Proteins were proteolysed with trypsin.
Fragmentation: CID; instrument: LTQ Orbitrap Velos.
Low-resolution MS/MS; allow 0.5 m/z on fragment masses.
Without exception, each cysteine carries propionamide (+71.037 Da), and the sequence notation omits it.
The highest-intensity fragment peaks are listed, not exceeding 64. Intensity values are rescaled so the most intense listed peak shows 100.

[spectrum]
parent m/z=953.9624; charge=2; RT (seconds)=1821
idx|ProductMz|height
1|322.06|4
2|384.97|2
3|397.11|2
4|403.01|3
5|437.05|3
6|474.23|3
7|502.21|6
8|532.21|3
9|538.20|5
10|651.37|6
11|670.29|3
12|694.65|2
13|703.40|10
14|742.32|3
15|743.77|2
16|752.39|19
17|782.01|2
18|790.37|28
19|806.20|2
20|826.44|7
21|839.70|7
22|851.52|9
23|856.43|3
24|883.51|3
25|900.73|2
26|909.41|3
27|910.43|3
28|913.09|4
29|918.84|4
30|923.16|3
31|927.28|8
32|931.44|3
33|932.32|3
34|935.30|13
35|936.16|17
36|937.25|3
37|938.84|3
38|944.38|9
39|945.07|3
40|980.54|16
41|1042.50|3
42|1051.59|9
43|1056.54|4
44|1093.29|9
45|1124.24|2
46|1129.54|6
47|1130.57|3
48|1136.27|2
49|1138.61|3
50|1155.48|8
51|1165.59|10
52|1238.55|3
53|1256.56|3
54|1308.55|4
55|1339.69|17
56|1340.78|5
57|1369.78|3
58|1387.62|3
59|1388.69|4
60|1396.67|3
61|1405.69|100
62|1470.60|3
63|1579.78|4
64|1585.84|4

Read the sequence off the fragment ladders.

The precursor is at m/z 953.9624, its charge is 2+, and its neutral mass is 1905.910 Da.

y series | from C-terminus | start H2O + H+ (19.018):
y2 322.06: +303.04 = tentatively C(+71.04) + E, or F + R, or M(+15.99) + R, order unknown
y4 538.20: +216.14 = tentatively D + T, or E + S, order unknown
y5 651.37: +113.17 = L/I
y6 752.39: +101.02 = T
y7 851.52: +99.13 = V
y8 980.54: +129.02 = E
y9 1051.59: +71.05 = A
y10 1165.59: +114.00 = N
y? 1308.55: +142.96 = a gap of unknown composition
y? 1405.69: +97.14 = P
y? 1579.78: +174.09 = C(+71.04)
Last y ion to whole peptide (MH+): 327.14 = a gap of unknown composition

b fragments, read from the N-terminus, starting with one proton (1.007):
b? 502.21: +501.20 = a gap of unknown composition
b? 742.32: +240.11 = a gap of unknown composition
b? 856.43: +114.11 = N
b? 927.28: +70.85 = A
b? 1056.54: +129.26 = E
b? 1155.48: +98.94 = V
b? 1256.56: +101.08 = T
b? 1369.78: +113.22 = L/I
b? 1470.60: +100.82 = T
b? 1585.84: +115.24 = D
Final b -> MH+ less water: 303.07 = tentatively C(+71.04) + E, or F + R, or M(+15.99) + R, order unknown

That gives <327.14>CP<142.96>NAEVTLTD<303.04>; these steps do not settle the rest. L is written for L/I.

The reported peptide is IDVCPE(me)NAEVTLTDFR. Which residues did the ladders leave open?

IDV weighs 327.179, for the gap of 327.14.
E(me) weighs 143.058, for the gap of 142.96.
FR weighs 303.170, for the gap of 303.04.
Whole peptide: calculated 1905.914 Da, measured 1905.910.

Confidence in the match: high
Assigned peaks: y2+ at 322.06, y4+ at 538.20, y5+ at 651.37, y6+ at 752.39, y7+ at 851.52, y8+ at 980.54, y9+ at 1051.59, y10+ at 1165.59, y11+ at 1308.55, y12+ at 1405.69, y12++ at 703.40, y13+ at 1579.78, y13++ at 790.37, b4+ at 502.21, b6+ at 742.32, b7+ at 856.43, b8+ at 927.28, b9+ at 1056.54, b10+ at 1155.48, b11+ at 1256.56, b12+ at 1369.78, b13+ at 1470.60, b14+ at 1585.84, y12-H2O+ at 1387.62, y12-NH3+ at 1388.69, b8-H2O+ at 909.41, b10-NH3+ at 1138.61, b11-H2O+ at 1238.55, a4+ at 474.23, precursor-H2O++ at 945.07